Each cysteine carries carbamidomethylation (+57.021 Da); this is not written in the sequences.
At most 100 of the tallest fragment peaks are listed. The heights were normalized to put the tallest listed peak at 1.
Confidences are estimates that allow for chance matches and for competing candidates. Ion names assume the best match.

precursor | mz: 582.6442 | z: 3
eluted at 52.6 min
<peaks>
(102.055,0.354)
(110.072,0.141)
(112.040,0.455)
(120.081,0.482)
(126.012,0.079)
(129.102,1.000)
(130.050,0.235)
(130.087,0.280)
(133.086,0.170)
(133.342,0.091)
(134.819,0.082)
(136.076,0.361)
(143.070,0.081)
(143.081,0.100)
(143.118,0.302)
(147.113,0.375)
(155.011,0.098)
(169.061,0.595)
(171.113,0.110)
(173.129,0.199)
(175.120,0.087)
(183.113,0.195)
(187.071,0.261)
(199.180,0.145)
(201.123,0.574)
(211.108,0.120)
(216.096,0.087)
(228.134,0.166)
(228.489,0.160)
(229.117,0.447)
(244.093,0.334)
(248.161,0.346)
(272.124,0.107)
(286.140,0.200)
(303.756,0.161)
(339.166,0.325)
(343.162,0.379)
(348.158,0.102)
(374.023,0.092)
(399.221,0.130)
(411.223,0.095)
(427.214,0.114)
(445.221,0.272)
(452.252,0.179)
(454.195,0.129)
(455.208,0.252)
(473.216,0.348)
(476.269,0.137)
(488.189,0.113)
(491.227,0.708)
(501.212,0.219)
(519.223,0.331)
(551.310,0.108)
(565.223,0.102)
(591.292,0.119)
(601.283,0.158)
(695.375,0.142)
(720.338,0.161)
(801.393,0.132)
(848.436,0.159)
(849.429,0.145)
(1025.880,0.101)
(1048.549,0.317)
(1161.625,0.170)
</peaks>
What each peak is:
147.113: y1
248.161: y2
476.269: y4
591.292: y5
720.338: y6
848.436: y7
1048.549: y9
1161.625: y10
695.375: y12(2+)
130.050: b1
187.071: b2
244.093: b3
129.102: y1-H2O
130.087: y1-NH3
169.061: b2-H2O
339.166: b4-H2O
454.195: b5-H2O
102.055: a1
216.096: a3
228.134: int. GGL
286.140: int. GLD
343.162: int. GGLD
399.221: int. GLDI
Top hit: [Acetyl]-SGGLDILSLKEDDITK, probability 99%
Mods: acetylation on the N-terminus; Molecular formula: C75H128N18O29; Share of listed intensity explained: 43%; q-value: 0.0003; Observed mass: 1744.911 Da; Order not shown by the fragments: D5-I6, S8-L9, D13-I14

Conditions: Taxonomy: Drosophila melanogaster. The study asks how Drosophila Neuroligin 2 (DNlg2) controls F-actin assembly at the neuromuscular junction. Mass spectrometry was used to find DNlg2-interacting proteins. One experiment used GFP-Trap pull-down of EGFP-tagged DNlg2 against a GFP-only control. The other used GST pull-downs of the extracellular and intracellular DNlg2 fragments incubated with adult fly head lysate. Conditions of this sample: extract: affinity pull-down. Digestion: trypsin. Data were collected with HCD fragmentation on Q Exactive.